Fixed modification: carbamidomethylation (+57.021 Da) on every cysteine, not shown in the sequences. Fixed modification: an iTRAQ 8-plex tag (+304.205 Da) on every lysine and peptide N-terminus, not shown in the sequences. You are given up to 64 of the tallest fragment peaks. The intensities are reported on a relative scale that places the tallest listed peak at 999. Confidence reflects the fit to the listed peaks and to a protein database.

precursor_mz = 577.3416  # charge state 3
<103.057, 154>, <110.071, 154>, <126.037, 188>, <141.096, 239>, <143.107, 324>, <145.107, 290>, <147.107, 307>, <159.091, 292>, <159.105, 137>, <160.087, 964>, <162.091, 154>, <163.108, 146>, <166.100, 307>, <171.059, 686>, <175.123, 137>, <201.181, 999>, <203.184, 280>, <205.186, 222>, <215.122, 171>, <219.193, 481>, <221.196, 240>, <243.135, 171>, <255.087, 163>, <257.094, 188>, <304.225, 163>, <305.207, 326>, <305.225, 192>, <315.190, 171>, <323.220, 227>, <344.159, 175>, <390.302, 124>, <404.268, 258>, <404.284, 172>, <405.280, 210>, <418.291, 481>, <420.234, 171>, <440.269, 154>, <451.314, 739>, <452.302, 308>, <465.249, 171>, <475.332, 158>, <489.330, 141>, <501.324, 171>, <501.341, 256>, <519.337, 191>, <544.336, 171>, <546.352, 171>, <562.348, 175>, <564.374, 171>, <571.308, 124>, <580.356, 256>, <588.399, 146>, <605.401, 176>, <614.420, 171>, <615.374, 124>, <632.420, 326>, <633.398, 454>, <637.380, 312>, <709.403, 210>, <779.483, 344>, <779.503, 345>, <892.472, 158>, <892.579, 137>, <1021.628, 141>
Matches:
  ITLFLEEEK: 0.99
Mods: only the fixed ones
Share of listed intensity explained: 22%
Bond coverage: 8 of 8
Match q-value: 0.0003
Protein: Anillin (Anln, Q8K298)
Location: 517-525
Measured neutral mass: 1729.003 Da
Residues whose order the peaks leave open: none
Fragment assignments: 451.314: y1, 418.291: b1, 779.503: b4, 632.420: b3, 501.341: b2-18, 580.356: y2, 709.403: y3, 519.337: b2, 562.348: y2-18, 614.420: b3-18, 1021.628: b6, 892.579: b5, 390.302: a1

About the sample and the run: Source species: Mus musculus. Recorded for this sample: material: cultured fibroblast cells; time: 24 h treatment; medium: DMEM with 10% fetal bovine serum; mixed in run: normal NIH-3T3 and Ras-transformed NIH-3T3 cells treated with vehicle (DMSO), geldanamycin, PU-H71 or pochoxime A. The protein sample was treated with trypsin for digestion. Note that the instrument was TripleTOF 5600.